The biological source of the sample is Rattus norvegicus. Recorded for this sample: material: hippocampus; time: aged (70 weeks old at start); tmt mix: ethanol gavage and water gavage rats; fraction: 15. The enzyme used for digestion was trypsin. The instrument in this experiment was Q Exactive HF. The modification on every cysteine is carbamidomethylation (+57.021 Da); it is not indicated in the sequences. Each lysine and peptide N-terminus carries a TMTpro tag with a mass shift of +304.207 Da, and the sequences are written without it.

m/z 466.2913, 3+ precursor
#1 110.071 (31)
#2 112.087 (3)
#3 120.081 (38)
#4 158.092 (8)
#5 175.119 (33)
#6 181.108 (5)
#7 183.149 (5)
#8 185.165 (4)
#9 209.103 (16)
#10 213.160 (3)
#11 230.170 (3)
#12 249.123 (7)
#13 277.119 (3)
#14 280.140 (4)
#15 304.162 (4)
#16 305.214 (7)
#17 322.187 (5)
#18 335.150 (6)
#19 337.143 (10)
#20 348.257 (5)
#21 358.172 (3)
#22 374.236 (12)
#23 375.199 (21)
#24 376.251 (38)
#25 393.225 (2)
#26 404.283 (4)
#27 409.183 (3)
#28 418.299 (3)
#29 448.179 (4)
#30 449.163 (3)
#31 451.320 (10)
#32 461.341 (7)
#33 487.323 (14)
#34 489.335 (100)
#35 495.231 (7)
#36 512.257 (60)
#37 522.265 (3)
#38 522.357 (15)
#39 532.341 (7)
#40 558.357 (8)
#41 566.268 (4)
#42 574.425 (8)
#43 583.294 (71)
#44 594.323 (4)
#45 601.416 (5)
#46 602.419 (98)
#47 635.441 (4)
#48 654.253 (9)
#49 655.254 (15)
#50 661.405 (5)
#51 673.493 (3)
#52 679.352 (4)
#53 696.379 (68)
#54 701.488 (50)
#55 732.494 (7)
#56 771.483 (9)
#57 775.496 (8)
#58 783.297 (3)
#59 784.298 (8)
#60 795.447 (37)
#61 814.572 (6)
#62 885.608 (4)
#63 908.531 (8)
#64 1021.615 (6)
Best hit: ALIVLAHAER (0.99)
Mods: only the fixed ones
Elemental formula: C57[13C]7H110N16[15N]2O16
Precursor mass error: -0.1 ppm
Explained intensity: 76%
From protein: NAD(P)H dehydrogenase [quinone] 1 (Nqo1, P05982)
Protein positions: 6-15
Protein's organism: Rattus norvegicus
Precursor neutral mass: 1395.852 Da
Residues the ladder does not order: none
Peak identities: 489.335 [b2], 602.419 [b3], 583.294 [y5], 696.379 [y6], 512.257 [y4], 701.488 [b4], 376.251 [b1], 795.447 [y7], 175.119 [y1], 110.071 [imm(H)], 375.199 [y3], 209.103 [int. AH], 908.531 [y8], 574.425 [a3], 158.092 [y1-NH3], 461.341 [a2], 495.231 [y4-NH3], 305.214 [whole tag], 814.572 [b5], 1021.615 [y9], 322.187 [int. LAH], 348.257 [a1], 181.108 [int. AH-CO], 280.140 [int. AHA], 566.268 [y5-NH3], 304.162 [y2], 679.352 [y6-NH3], 185.165 [int. IV-CO], 885.608 [b6], 358.172 [y3-NH3], 673.493 [a4], 112.087 [imm(R-NH3)], 409.183 [int. AHAE], 213.160 [int. IV], 393.225 [int. LAHA]